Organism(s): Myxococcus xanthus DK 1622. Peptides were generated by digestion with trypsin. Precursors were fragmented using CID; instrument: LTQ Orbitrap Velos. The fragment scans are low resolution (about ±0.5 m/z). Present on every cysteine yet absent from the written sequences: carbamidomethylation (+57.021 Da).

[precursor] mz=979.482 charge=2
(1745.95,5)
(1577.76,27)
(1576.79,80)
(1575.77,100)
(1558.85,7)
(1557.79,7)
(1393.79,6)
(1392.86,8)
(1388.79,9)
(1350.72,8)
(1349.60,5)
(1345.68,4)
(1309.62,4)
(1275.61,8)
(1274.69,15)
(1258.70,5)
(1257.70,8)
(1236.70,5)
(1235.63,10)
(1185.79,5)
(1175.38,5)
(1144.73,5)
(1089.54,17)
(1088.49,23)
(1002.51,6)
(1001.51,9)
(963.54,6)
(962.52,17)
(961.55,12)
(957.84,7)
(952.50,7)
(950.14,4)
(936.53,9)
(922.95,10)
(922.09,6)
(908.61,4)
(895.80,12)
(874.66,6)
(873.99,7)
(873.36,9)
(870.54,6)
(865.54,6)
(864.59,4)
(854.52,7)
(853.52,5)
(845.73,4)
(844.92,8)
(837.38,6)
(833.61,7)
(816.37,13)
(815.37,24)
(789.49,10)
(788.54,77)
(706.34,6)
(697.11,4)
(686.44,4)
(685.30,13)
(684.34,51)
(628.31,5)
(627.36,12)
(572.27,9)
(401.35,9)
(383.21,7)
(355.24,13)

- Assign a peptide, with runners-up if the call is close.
  1. LVGLPENFSWMGPEPER: 0.99

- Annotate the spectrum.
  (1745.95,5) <y15>
(1577.76,27) <none>
(1576.79,80) <y13 isotope>
(1575.77,100) <y13>
(1558.85,7) <none>
(1557.79,7) <none>
(1393.79,6) <none>
(1392.86,8) <none>
(1388.79,9) <none>
(1350.72,8) <none>
(1349.60,5) <y11>
(1345.68,4) <none>
(1309.62,4) <none>
(1275.61,8) <b11 isotope>
(1274.69,15) <b11>
(1258.70,5) <b11-NH3 isotope>
(1257.70,8) <b11-NH3>
(1236.70,5) <y10 isotope>
(1235.63,10) <y10>
(1185.79,5) <none>
(1175.38,5) <none>
(1144.73,5) <none>
(1089.54,17) <y9 isotope>
(1088.49,23) <y9>
(1002.51,6) <y8 isotope>
(1001.51,9) <y8>
(963.54,6) <none>
(962.52,17) <none>
(961.55,12) <none>
(957.84,7) <none>
(952.50,7) <none>
(950.14,4) <none>
(936.53,9) <none>
(922.95,10) <y16++>
(922.09,6) <none>
(908.61,4) <none>
(895.80,12) <none>
(874.66,6) <none>
(873.99,7) <none>
(873.36,9) <y15++>
(870.54,6) <b8>
(865.54,6) <none>
(864.59,4) <y15-H2O++>
(854.52,7) <none>
(853.52,5) <b8-NH3>
(845.73,4) <none>
(844.92,8) <y14++>
(837.38,6) <none>
(833.61,7) <none>
(816.37,13) <y7 isotope>
(815.37,24) <y7>
(789.49,10) <none>
(788.54,77) <y13++>
(706.34,6) <b7-NH3>
(697.11,4) <none>
(686.44,4) <none>
(685.30,13) <y6 isotope>
(684.34,51) <y6>
(628.31,5) <y5 isotope>
(627.36,12) <y5>
(572.27,9) <none>
(401.35,9) <y3>
(383.21,7) <none>
(355.24,13) <a4>

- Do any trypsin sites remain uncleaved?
  None.

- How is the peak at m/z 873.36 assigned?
  m/z 873.36 = y15++; the last 15 residues (GLPENFSWMGPEPER), charge 2+.

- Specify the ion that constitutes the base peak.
  That's y13 at m/z 1575.77, in other words the last 13 residues (PENFSWMGPEPER), charge 1+.